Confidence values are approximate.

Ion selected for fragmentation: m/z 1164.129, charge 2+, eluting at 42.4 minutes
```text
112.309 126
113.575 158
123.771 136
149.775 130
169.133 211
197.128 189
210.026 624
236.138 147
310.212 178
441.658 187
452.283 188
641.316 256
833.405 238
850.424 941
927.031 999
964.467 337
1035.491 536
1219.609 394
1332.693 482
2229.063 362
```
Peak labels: y7 (850.424), y8 (964.467), y9 (1035.491), y11 (1219.609), y12 (1332.693), b5 (452.283), y7-NH3 (833.405)
Leading candidate: AALPVLSDEVLALANPESYNLK
Est. probability: 90%
Modified residues: none
Chemical formula: C105H171N25O34
Calculated mass: 2326.2420 Da
Matched intensity: 46%
Bond coverage: 6 of 21
Protein match: COP9 signalosome complex subunit 3 (ACA1_188490, L8GUX4)
Residues: 129-150
Neutral mass: 2326.243 Da
Stretches of unproven order: A1-V5, L6-V10, A12-L13, P16-K22

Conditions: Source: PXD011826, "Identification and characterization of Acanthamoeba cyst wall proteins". The specimen is from Acanthamoeba castellanii str. Neff. Recorded for this sample: strain: Neff; material: purified mature cyst walls. Protein cleavage by trypsin.